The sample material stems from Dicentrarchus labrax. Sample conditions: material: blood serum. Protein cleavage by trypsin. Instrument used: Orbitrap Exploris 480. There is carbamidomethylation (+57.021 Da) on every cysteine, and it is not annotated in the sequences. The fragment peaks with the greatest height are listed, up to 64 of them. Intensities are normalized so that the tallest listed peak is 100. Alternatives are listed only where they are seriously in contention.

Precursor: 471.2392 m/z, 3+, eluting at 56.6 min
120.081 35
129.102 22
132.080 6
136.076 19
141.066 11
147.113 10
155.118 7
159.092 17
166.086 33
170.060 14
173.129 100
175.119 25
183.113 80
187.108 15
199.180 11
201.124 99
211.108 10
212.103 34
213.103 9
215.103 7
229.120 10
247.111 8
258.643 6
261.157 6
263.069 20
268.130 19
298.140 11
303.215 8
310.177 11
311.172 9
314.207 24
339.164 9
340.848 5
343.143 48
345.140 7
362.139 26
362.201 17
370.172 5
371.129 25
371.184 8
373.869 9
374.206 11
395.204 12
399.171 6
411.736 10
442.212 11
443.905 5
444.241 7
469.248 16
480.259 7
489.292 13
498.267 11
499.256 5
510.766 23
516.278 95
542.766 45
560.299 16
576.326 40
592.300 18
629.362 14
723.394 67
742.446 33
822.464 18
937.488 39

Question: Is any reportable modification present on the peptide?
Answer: Yes, this peptide has oxidation on M4.

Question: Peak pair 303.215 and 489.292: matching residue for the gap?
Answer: The peaks are 186.077 apart, matching tryptophan (W) with residue mass 186.079.

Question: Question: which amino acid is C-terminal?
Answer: R, that is, arginine.

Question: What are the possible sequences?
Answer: EVVM[+15.9949]DVFSWKR
Conf.: almost certain
Lower-ranked matches: none

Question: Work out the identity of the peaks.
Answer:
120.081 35 immonium F
129.102 22 ?
132.080 6 ?
136.076 19 ?
141.066 11 ?
147.113 10 ?
155.118 7 ?
159.092 17 immonium W
166.086 33 ?
170.060 14 ?
173.129 100 ?
175.119 25 y(1)+
183.113 80 ?
187.108 15 ?
199.180 11 ?
201.124 99 a(2)+
211.108 10 b(2)-H2O+
212.103 34 ?
213.103 9 ?
215.103 7 ?
229.120 10 b(2)+
247.111 8 ?
258.643 6 ?
261.157 6 ?
263.069 20 ?
268.130 19 ?
298.140 11 ?
303.215 8 y(2)+
310.177 11 b(3)-H2O+
311.172 9 ?
314.207 24 ?
339.164 9 ?
340.848 5 ?
343.143 48 ?
345.140 7 ?
362.139 26 int VM[+15.9949]D
362.201 17 y(5)++
370.172 5 ?
371.129 25 ?
371.184 8 ?
373.869 9 ?
374.206 11 ?
395.204 12 y(9)+++
399.171 6 ?
411.736 10 y(6)++
442.212 11 ?
443.905 5 ?
444.241 7 ?
469.248 16 y(7)++
480.259 7 ?
489.292 13 y(3)+
498.267 11 ?
499.256 5 ?
510.766 23 y(8)-CH4SO++
516.278 95 ?
542.766 45 y(8)++
560.299 16 y(9)-CH4SO++
576.326 40 y(4)+
592.300 18 y(9)++
629.362 14 ?
723.394 67 y(5)+
742.446 33 ?
822.464 18 y(6)+
937.488 39 y(7)+